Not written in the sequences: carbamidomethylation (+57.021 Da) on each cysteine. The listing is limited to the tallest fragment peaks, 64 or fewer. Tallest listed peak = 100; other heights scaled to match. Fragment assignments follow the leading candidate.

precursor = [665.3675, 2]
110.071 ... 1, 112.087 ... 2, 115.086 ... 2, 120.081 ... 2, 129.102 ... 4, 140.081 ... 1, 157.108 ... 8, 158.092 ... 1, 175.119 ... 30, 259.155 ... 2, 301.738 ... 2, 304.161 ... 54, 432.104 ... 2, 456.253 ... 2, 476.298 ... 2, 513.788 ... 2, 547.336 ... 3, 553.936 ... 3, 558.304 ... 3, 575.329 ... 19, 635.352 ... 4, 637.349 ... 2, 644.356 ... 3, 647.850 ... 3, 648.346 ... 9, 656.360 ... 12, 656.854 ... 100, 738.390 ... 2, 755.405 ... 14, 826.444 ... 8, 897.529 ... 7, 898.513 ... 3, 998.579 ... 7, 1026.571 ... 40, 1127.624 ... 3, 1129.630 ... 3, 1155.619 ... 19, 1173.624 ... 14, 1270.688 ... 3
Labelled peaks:
| m/z | ion |
|---|---|
| 175.119 | y1 |
| 304.161 | y2 |
| 755.405 | y6 |
| 826.444 | y7 |
| 1173.624 | y10 |
| 575.329 | b5 |
| 897.529 | b8 |
| 1026.571 | b9 |
| 513.788 | b9++ |
| 1155.619 | b10 |
| 157.108 | y1-H2O |
| 158.092 | y1-NH3 |
| 558.304 | b5-NH3 |
| 547.336 | a5 |
| 998.579 | a9 |
| 1127.624 | a10 |
| 656.360 | prec-H2O++ |
| 656.854 | prec-NH3++ |
| 112.087 | imm(R-NH3) |
| 120.081 | imm(F) |
ID: RFSLAPPKEER
How sure: 99%
Also possible: none in contention
Elemental formula: C59H96N18O17
Protein's organism: Homo sapiens

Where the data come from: The origin of the sample is Homo sapiens. The peptides result from digestion with trypsin. Frag. method: HCD.